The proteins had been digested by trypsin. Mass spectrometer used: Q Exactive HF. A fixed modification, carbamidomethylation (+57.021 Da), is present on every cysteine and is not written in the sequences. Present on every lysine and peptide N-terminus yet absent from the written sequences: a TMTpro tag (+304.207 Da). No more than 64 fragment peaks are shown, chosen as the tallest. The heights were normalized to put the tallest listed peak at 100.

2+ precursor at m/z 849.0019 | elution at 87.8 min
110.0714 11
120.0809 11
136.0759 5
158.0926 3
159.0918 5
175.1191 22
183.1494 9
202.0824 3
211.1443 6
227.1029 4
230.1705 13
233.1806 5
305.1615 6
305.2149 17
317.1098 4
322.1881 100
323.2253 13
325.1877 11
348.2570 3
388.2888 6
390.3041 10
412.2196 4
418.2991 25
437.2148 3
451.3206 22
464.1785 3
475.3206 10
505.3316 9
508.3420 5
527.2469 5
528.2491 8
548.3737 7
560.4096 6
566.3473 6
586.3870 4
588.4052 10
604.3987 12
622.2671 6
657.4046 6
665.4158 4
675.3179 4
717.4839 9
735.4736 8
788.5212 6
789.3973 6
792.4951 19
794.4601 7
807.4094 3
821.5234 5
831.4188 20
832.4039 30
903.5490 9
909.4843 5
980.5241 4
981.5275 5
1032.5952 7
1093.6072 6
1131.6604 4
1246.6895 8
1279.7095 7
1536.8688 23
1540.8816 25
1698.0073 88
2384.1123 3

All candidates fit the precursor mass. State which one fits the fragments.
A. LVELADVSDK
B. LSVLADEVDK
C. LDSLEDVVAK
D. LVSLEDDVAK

Option B: LSVLADEVDK.

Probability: 0.99
Fragment annotation:
305.2149	intact tag
390.3041	a1
418.2991	b1
451.3206	y1
505.3316	b2
566.3473	y2
586.3870	b3-18
604.3987	b3
665.4158	y3
717.4839	b4
788.5212	b5
794.4601	y4
903.5490	b6
909.4843	y5
980.5241	y6
1032.5952	b7
1093.6072	y7
1131.6604	b8
1246.6895	b9
1279.7095	y9